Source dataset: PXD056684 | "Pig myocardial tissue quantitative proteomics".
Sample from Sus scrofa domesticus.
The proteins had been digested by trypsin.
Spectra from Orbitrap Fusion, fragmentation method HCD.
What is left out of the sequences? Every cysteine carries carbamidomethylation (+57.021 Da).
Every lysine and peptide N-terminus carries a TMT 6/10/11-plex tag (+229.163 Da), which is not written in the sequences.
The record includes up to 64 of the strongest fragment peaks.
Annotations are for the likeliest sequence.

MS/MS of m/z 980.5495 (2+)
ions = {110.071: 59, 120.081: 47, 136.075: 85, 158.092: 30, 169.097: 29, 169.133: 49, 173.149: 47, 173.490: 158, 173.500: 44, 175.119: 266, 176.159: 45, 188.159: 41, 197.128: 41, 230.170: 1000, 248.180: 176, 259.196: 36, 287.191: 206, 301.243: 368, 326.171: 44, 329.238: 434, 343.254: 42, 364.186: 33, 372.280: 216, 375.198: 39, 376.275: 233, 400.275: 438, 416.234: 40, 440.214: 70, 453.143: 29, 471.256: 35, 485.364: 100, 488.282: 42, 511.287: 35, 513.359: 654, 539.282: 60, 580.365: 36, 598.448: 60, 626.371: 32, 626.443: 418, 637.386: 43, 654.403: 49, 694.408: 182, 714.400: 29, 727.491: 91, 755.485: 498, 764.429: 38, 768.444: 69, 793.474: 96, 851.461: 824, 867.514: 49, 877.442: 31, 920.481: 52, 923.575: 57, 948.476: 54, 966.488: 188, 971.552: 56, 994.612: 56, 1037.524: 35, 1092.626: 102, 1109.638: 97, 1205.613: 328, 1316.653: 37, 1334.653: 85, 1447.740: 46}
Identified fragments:
  136.08 immonium Y
  158.09 y(1)-NH3
  169.10 int(PA)
  175.12 y(1)
  230.17 cleaved tag
  259.20 a(1)
  287.19 b(1)
  364.19 int(SYL)
  372.28 a(2)
  375.20 y(3)
  400.28 b(2)
  471.26 y(4)-NH3
  485.36 a(3)
  488.28 y(4)
  513.36 b(3)
  598.45 a(4)
  626.44 b(4)
  727.49 a(5)
  755.49 b(5)
  764.43 y(6)
  851.46 y(7)
  923.58 b(7)
  948.48 y(8)-H2O
  966.49 y(8)
  971.55 parent-H2O^2+
  994.61 b(8)
  1037.52 y(9)
  1109.64 b(9)
  1205.61 y(11)
  1316.65 y(12)-H2O
  1334.65 y(12)
  1447.74 y(13)
Best candidate: GLLIEPAAN(+0.98)SYLLAER
P(correct): 0.99
Modified residues: deamidation on N9
Chemical formula: C86[13C]4H147N20[15N]O27
Share of listed intensity explained: 69%
Bonds covered: 12 of 15
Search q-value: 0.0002
Protein: Protein-glutamine gamma-glutamyltransferase 2 (TGM2, A0A0B8RZZ6)
Position in protein: 565-580